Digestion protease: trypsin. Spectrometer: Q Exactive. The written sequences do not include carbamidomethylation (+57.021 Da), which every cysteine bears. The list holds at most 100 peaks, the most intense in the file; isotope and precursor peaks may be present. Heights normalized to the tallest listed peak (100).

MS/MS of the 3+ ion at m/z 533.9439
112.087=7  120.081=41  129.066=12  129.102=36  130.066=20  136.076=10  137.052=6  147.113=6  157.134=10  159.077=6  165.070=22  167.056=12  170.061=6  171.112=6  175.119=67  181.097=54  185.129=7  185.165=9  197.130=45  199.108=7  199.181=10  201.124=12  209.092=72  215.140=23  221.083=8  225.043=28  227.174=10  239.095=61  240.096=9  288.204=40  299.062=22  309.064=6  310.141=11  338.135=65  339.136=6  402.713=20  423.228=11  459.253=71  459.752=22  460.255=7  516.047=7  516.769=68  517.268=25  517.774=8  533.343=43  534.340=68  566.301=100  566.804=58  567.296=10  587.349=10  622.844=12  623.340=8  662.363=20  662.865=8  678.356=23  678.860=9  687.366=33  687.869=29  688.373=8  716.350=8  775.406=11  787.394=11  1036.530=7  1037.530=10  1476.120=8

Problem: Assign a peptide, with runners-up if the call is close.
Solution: {"EPEIVDLAECLRR": "99%"}

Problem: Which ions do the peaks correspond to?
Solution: immonium R-17 = 112.09, int(LA-28) = 157.13, y1 = 175.12, int(LA) = 185.13, a2 = 199.11, b2-18 = 209.09, b3-18 = 338.14, b3-18 13C = 339.14, y6^2+ = 402.71, y7^2+ = 459.25, y7^2+ 13C = 459.75, y7^2+ 13C2 = 460.26, y8^2+ = 516.77, y8^2+ 13C = 517.27, y8^2+ 13C2 = 517.77, y9^2+ = 566.30, y9^2+ 13C = 566.80, y10^2+ = 622.84, y11-18^2+ = 678.36, y11-18^2+ 13C = 678.86, y11^2+ = 687.37, y11^2+ 13C = 687.87, y11^2+ 13C2 = 688.37, y5-17 = 716.35, y6-17 = 787.39

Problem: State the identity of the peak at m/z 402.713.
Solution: The ion at m/z 402.713 is y6^2+, corresponding to the last 6 residues (AECLRR), charge 2+.

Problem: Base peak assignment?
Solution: The peak at m/z 566.301 comes from y9^2+, that is, the last 9 residues (VDLAECLRR), charge 2+.

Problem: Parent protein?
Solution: UDP-N-acetylglucosamine 1-carboxyvinyltransferase (murA, A1B3F9), residues 192 to 204.